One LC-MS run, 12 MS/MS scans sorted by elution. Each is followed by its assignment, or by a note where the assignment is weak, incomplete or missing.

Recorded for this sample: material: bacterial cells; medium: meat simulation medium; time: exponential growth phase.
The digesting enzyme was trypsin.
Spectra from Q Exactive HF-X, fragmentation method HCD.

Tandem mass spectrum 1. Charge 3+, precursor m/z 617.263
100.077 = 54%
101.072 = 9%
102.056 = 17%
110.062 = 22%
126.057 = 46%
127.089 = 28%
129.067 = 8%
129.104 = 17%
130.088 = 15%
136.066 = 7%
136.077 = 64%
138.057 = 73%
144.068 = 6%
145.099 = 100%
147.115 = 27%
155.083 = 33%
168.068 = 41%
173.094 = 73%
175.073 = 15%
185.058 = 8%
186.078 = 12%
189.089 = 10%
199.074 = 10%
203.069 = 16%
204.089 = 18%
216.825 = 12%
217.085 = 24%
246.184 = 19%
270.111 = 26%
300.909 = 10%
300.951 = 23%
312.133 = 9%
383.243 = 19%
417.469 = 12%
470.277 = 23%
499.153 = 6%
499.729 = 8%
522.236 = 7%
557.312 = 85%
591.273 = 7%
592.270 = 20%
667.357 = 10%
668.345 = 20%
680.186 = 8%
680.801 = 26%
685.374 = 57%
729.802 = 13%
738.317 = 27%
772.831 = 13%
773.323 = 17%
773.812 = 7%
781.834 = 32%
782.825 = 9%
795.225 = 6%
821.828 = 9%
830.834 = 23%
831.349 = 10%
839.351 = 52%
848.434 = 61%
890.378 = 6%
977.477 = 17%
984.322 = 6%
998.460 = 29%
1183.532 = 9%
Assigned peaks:
147.115	y1 +K
246.184	y2 +V
383.243	y3 +H
470.277	y4 +S
557.312	y5 +S
685.374	y6 +Q
848.434	y7 +Y
977.477	y8 +E
680.801	y12 2+
738.317	y13 2+ +D
781.834	y14 2+ +S
839.351	y15 2+ +D
173.094	b2 +AT
129.104	y1-H2O
130.088	y1-NH3
667.357	y6-H2O
668.345	y6-NH3
729.802	y13-NH3 2+
772.831	y14-H2O 2+
773.323	y14-NH3 2+
830.834	y15-NH3 2+
155.083	b2-H2O
270.111	b3-H2O
984.322	b10-H2O
145.099	a2
175.073	int(SS)
185.058	int(DS-H2O)
189.089	int(TD-CO)
199.074	int(TD-H2O)
203.069	int(DS)
217.085	int(TD)
312.133	int(SSH)
101.072	immonium Q
102.056	immonium E
136.077	immonium Y
Best match: ATDSDGN[Ammonia-loss]DNEYQSSHVK (35%); alternatively ATDSDGNDN[Ammonia-loss]EYQSSHVK (35%); alternatively something unlisted (30%)
Positional isomers that this scan does not fully resolve.

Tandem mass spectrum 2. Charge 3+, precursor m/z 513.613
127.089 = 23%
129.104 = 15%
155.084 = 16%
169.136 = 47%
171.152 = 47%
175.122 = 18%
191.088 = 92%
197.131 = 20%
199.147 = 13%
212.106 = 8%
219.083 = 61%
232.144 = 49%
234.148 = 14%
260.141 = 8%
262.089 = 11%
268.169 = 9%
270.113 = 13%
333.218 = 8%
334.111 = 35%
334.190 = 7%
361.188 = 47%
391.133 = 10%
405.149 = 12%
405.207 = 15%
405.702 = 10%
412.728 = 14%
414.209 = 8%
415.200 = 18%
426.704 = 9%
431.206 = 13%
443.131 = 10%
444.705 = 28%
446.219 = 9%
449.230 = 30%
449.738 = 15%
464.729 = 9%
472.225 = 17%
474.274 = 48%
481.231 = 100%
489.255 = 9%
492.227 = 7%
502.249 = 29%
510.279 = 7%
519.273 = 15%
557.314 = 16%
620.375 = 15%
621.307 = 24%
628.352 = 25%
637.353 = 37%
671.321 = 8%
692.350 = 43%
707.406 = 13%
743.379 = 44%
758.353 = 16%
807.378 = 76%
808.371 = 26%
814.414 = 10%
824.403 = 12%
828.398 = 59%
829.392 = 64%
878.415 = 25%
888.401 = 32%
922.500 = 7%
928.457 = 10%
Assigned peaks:
175.122	y1 +R
232.144	y2 +G
361.188	y3 +E
474.274	y4 +I
621.307	y5 +M[Oxidation]
692.350	y6 +A
807.378	y7 +D
878.415	y8 +A
557.314	y5-CH4SO
628.352	y6-CH4SO
743.379	y7-CH4SO
814.414	y8-CH4SO
334.111	int(DAM[Oxidation])
405.149	int(ADAM[Oxidation])
Best match: LLTAKMADAM[Oxidation]IEGR picked at isotope +3 (99%)
Bonds covered: 8 of 13
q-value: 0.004

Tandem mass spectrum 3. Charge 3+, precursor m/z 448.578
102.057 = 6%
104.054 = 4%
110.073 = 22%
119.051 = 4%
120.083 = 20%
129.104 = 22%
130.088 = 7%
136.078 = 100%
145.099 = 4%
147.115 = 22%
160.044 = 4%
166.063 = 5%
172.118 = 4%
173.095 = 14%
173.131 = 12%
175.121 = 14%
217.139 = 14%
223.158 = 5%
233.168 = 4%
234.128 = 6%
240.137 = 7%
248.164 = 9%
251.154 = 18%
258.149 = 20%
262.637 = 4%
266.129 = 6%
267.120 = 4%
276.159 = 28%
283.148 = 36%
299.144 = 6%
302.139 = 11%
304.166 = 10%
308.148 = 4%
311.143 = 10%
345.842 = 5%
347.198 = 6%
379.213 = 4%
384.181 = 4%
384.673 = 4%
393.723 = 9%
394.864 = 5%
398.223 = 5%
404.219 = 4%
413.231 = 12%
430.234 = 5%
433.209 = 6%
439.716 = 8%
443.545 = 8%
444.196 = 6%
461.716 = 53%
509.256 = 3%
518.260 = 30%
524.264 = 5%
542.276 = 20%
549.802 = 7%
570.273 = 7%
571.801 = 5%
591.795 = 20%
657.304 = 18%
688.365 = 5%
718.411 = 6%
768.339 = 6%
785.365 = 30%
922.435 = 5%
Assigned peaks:
175.121	y1 +R
413.231	y3 +TH
542.276	y4 +E
571.801	y9 2+
688.365	b6
524.264	y4-H2O
262.637	y4-H2O 2+
173.131	a2
102.057	immonium E
110.073	immonium H
Best match: SLKEETIETHR picked at isotope +1 (80%); alternatively something unlisted (20%)

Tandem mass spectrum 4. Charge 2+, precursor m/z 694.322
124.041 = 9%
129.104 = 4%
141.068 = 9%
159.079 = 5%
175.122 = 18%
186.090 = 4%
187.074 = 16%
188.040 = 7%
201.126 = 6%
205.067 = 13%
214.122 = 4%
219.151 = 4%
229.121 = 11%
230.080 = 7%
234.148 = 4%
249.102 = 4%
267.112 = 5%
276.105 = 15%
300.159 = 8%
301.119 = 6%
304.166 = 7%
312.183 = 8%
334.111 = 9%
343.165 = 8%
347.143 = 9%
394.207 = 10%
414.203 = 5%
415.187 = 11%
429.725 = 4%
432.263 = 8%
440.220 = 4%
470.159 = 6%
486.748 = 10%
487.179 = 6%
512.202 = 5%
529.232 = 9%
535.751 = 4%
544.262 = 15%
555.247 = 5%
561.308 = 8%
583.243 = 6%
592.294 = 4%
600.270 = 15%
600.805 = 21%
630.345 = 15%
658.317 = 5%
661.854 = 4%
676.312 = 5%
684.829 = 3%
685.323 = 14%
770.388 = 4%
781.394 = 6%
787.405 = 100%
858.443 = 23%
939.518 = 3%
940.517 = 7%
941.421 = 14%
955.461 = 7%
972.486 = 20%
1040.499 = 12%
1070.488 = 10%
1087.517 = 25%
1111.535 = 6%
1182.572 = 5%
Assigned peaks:
234.148	y2 +SK
781.394	y7
941.421	y8 +C[Carbamidomethyl]
1040.499	y9 +V
1111.535	y10 +A
1182.572	y11 +A
205.067	b2 +GM[Oxidation]
276.105	b3 +A
347.143	b4 +A
129.104	y1-H2O
141.068	b2-CH4SO
Best match: GM[Oxidation]AAVC[Carbamidomethyl]SNQFASK picked at isotope +1 (90%)
Bonds covered: 6 of 12
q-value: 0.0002

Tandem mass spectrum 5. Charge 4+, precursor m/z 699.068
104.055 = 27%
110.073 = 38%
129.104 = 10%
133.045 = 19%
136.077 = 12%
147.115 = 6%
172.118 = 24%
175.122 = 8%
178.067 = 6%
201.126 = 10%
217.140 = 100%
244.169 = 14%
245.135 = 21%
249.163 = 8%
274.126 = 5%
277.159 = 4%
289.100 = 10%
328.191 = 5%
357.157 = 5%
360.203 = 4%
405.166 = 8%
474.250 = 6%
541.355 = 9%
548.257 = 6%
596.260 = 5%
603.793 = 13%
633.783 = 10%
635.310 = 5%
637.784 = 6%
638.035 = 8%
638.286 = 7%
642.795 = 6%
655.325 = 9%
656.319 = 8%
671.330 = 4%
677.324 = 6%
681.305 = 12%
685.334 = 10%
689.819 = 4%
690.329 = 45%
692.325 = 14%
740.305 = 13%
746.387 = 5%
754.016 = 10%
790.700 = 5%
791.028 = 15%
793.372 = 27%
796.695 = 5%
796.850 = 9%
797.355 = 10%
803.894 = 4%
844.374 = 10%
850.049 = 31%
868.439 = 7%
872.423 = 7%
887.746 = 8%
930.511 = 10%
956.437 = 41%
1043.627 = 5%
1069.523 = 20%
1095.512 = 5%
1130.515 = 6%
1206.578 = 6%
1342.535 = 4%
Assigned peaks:
175.122	y1 +R
360.203	y3 +GQ
474.250	y4 +N
692.325	y6 +SM
793.372	y7 +T
956.437	y8 +Y
1069.523	y9 +L
1206.578	y10 +H
603.793	y10 2+
746.387	y13 2+ +ATI
803.894	y14 2+ +D
872.423	y15 2+ +H
1130.515	y19 2+
754.016	y19 3+
796.695	y20 3+ +Q
850.049	y21 3+ +C[Carbamidomethyl]
637.784	y21 4+
887.746	y22 3+ +L
245.135	b2 +ML
405.166	b3 +C[Carbamidomethyl]
217.140	a2
249.163	int(LY-CO)
274.126	int(LC[Carbamidomethyl])
277.159	int(LY)
289.100	int(C[Carbamidomethyl]Q)
104.055	immonium M
110.073	immonium H
133.045	immonium C(cam)
136.077	immonium Y
638.035	y21 4+ M+1
638.286	y21 4+ M+2
Best match: MLC[Carbamidomethyl]QNC[Carbamidomethyl]NQHDATIHLYTSMNGQR picked at isotope +1 (95%)
Bonds covered: 15 of 22
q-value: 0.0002

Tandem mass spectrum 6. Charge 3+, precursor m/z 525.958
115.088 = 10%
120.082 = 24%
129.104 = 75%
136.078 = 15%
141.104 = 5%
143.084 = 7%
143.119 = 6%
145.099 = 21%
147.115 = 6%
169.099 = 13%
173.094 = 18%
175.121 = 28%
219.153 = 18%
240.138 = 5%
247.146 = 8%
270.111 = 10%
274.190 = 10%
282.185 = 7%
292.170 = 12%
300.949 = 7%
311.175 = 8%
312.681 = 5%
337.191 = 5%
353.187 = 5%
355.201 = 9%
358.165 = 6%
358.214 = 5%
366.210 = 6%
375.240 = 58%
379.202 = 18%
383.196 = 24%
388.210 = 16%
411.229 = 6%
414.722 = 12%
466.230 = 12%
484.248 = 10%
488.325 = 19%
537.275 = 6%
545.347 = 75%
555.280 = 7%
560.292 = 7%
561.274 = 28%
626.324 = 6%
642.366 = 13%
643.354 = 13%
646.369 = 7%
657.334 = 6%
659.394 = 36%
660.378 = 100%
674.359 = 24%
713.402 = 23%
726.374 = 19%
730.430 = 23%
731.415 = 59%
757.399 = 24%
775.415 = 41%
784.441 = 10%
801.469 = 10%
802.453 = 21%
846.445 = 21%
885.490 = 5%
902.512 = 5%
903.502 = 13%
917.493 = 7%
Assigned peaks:
175.121	y1 +R
274.190	y2 +V
375.240	y3 +T
488.325	y4 +L
545.347	y5 +G
659.394	y6 +N
730.430	y7 +A
801.469	y8 +A
902.512	y9 +T
292.170	b2 +KY
561.274	b5 +PN[Deamidated]G
674.359	b6 +I
775.415	b7 +T
388.210	b7 2+
846.445	b8 +A
917.493	b9 +A
358.214	y3-NH3
642.366	y6-NH3
713.402	y7-NH3
784.441	y8-NH3
885.490	y9-NH3
657.334	b6-NH3
757.399	b7-H2O
379.202	b7-H2O 2+
414.722	b8-H2O 2+
646.369	a6
115.088	int(AA-CO)
143.084	int(AA)
145.099	int(TA-CO)
173.094	int(TA)
270.111	int(PN[Deamidated]G)
383.196	int(PN[Deamidated]GI)
484.248	int(PN[Deamidated]GIT)
136.078	immonium Y
Best match: KYPN[Deamidated]GITAANGLTVR (95%)
Bonds covered: 11 of 14
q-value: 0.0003

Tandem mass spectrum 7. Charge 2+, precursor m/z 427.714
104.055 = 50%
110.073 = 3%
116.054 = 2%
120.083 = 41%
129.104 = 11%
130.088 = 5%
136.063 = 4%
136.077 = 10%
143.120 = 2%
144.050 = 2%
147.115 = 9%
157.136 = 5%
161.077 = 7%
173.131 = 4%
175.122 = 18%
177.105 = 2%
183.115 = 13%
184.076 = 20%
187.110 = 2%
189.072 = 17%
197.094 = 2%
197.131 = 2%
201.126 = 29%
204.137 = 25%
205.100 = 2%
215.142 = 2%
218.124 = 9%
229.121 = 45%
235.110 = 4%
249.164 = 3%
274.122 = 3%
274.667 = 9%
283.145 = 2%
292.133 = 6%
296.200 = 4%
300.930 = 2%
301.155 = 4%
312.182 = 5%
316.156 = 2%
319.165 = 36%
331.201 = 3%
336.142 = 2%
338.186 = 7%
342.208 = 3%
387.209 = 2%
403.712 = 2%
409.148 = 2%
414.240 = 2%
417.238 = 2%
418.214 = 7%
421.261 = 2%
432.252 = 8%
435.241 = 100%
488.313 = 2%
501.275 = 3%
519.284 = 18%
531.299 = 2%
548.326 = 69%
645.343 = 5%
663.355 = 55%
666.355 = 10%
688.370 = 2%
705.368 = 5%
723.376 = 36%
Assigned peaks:
147.115	y1 +K
204.137	y2 +G
319.165	y3 +N[Deamidated]
432.252	y4 +I
519.284	y5 +S
666.355	y6 +F
723.376	y7 +G
189.072	b2 +MG
336.142	b3 +F
129.104	y1-H2O
130.088	y1-NH3
187.110	y2-NH3
301.155	y3-H2O
414.240	y4-H2O
501.275	y5-H2O
705.368	y7-H2O
161.077	a2
274.122	int(GFS-H2O)
292.133	int(GFS)
316.156	int(SIN[Deamidated])
104.055	immonium M
120.083	immonium F
Best match: MGFSIN[Deamidated]GK (99%)
Bonds covered: 7 of 7
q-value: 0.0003

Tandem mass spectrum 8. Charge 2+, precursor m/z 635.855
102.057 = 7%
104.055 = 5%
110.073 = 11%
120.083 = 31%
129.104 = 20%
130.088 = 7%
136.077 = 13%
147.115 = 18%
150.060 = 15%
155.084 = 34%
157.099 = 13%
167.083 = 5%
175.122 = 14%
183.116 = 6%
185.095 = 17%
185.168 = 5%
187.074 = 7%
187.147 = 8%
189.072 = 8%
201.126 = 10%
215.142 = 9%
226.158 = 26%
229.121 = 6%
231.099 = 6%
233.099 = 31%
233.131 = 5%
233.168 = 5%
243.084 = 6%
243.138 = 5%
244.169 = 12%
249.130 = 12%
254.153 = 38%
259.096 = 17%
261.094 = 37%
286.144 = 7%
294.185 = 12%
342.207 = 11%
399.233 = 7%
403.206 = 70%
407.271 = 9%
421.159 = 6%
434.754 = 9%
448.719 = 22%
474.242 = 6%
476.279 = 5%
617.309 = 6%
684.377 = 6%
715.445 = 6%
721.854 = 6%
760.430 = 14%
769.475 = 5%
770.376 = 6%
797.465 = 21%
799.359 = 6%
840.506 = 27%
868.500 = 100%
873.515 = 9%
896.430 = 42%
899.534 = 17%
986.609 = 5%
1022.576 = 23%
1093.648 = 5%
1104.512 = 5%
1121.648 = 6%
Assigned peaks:
150.060	y1 +M
249.130	y2 +V
403.206	y4 +PG
474.242	y5 +A
684.377	b6
797.465	b7 +L
399.233	b7 2+
868.500	b8 +A
434.754	b8 2+
1022.576	b10 +PG
1121.648	b11 +V
840.506	a8
1093.648	a11
254.153	int(PGV)
102.057	immonium E
104.055	immonium M
Best match: TRPVETLAPGVM (70%); alternatively something unlisted (30%)

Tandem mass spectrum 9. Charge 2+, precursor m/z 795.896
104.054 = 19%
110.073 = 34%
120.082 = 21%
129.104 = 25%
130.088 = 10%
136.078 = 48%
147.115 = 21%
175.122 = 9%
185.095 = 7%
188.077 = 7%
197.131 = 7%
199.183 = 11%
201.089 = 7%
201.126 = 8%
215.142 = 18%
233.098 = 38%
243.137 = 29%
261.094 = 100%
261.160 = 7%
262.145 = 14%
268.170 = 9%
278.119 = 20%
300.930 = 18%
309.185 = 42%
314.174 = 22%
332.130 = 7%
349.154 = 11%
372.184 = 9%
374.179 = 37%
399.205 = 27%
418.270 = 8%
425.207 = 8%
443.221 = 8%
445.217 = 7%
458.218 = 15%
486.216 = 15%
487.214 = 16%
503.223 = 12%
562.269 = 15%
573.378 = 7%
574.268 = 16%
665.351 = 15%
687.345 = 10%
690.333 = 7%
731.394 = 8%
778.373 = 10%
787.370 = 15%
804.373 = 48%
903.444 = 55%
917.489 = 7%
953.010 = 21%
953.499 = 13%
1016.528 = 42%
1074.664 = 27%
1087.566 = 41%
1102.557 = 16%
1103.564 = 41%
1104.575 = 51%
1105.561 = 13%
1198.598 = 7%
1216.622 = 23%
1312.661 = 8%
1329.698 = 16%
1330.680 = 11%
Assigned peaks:
147.115	y1 +K
262.145	y2 +D
399.205	y3 +H
562.269	y4 +Y
690.333	y5 +Q
804.373	y6 +N
903.444	y7 +V
1016.528	y8 +L
1087.566	y9 +A
1216.622	y10 +E
1329.698	y11 +L
665.351	y11 2+
261.094	b2 +ME
374.179	b3 +L
503.223	b4 +E
687.345	b6 +AL
129.104	y1-H2O
130.088	y1-NH3
443.221	y7-H2O 2+
1198.598	y10-H2O
1312.661	y11-NH3
233.098	a2
201.089	int(EA)
215.142	int(EL-CO)
243.137	int(EL)
314.174	int(LEA)
372.184	int(ELE)
104.054	immonium M
110.073	immonium H
136.078	immonium Y
Best match: MELEALVNQYHDK picked at isotope +1 (99%)
Bonds covered: 11 of 12
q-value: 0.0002

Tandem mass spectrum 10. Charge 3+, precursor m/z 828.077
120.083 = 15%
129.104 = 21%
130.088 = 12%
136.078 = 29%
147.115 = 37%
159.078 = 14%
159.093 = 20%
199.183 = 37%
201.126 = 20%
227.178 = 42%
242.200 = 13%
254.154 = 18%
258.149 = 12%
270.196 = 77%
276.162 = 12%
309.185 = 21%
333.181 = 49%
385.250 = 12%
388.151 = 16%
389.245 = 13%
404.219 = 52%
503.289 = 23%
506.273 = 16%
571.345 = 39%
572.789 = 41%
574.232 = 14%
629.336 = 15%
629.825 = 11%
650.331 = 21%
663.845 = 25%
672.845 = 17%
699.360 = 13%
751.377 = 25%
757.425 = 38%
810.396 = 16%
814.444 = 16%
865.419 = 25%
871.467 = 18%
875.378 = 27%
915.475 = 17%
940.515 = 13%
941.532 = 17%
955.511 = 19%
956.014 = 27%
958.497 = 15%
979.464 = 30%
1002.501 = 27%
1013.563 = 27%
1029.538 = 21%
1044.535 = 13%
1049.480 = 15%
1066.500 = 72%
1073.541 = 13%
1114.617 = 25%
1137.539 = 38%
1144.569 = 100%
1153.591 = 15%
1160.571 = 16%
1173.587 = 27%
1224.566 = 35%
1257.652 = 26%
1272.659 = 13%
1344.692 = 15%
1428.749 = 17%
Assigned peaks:
147.115	y1 +K
276.162	y2 +E
333.181	y3 +G
404.219	y4 +A
503.289	y5 +V
650.331	y6 +M[Oxidation]
751.377	y7 +T
865.419	y8 +N
979.464	y9 +N
1066.500	y10 +S
1137.539	y11 +A
1224.566	y12 +S
270.196	b2 +RL
571.345	b5 +PGF
757.425	b6 +W
814.444	b7 +G
871.467	b8 +G
958.497	b9 +S
1029.538	b10 +A
1144.569	b11 +D
572.789	b11 2+
1257.652	b12 +L
629.336	b12 2+
1344.692	b13 +S
672.845	b13 2+
129.104	y1-H2O
130.088	y1-NH3
258.149	y2-H2O
1002.501	y10-CH4SO
1073.541	y11-CH4SO
1160.571	y12-CH4SO
1049.480	y21-NH3 2+
506.273	b10-H2O 2+
663.845	b13-H2O 2+
699.360	b14-H2O 2+
242.200	a2
159.078	int(SA)
201.126	int(LS)
120.083	immonium F
159.093	immonium W
Best match: RLPGFWGGSADLSASNNTM[Oxidation]VAGEK picked at isotope +1 (99%)
Bonds covered: 20 of 23
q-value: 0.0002

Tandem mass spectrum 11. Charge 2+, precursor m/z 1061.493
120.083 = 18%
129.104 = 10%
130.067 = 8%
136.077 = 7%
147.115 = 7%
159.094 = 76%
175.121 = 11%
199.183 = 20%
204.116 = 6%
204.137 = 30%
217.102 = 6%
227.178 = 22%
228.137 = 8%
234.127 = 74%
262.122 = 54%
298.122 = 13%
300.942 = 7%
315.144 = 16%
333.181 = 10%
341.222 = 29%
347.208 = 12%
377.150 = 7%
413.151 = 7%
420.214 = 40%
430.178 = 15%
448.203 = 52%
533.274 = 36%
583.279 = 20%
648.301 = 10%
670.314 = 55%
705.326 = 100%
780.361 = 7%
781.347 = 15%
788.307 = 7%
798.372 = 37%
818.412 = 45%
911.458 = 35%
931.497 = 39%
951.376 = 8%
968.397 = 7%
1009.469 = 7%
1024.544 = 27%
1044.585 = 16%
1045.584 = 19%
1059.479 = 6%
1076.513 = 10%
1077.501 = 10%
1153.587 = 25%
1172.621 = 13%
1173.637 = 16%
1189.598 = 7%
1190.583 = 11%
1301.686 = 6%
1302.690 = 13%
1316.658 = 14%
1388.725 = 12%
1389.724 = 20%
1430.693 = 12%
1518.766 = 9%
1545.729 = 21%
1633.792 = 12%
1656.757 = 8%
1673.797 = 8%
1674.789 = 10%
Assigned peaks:
147.115	y1 +K
204.137	y2 +G
333.181	y3 +E
420.214	y4 +S
583.279	y5 +Y
670.314	y6 +S
798.372	y7 +Q
911.458	y8 +L
1024.544	y9 +L
1153.587	y10 +E
1316.658	y11 +Y
1430.693	y12 +N
1545.729	y13 +D
1673.797	y14 +Q
262.122	b2 +NF
448.203	b3 +W
968.397	b7
129.104	y1-H2O
780.361	y7-H2O
781.347	y7-NH3
1656.757	y14-NH3
788.307	b6-NH3
951.376	b7-NH3
234.127	a2
199.183	int(LL-CO)
227.178	int(LL)
430.178	int(WQD)
120.083	immonium F
136.077	immonium Y
159.094	immonium W
1674.789	y14 M+1
Best match: NFWQDNYELLQSYSEGK picked at isotope +1 (99%)
Bonds covered: 15 of 16
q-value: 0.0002

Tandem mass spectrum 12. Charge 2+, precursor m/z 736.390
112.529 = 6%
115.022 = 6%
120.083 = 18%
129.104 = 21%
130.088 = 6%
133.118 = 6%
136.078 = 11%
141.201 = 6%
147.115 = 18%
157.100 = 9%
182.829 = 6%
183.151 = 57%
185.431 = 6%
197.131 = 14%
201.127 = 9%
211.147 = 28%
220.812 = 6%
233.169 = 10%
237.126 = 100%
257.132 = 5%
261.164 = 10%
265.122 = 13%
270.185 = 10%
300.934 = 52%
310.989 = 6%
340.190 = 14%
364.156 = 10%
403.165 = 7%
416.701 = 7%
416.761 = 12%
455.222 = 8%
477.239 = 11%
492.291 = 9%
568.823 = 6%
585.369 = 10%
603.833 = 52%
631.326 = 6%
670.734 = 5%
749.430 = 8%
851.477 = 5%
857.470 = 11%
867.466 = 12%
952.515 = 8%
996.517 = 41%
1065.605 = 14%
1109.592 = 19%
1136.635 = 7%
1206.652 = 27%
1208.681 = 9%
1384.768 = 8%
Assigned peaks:
147.115	y1 +K
492.291	y4 +TML
867.466	y7 +DFL
996.517	y8 +E
1109.592	y9 +I
1206.652	y10 +P
603.833	y10 2+
265.122	b2 +TY
129.104	y1-H2O
130.088	y1-NH3
237.126	a2
183.151	int(PI-CO)
211.147	int(PI)
233.169	int(FL-CO)
261.164	int(FL)
340.190	int(PIE)
477.239	int(DFLT)
120.083	immonium F
136.078	immonium Y
Best match: TYPIEDFLTMLK picked at isotope +1 (99%)
Bonds covered: 6 of 11
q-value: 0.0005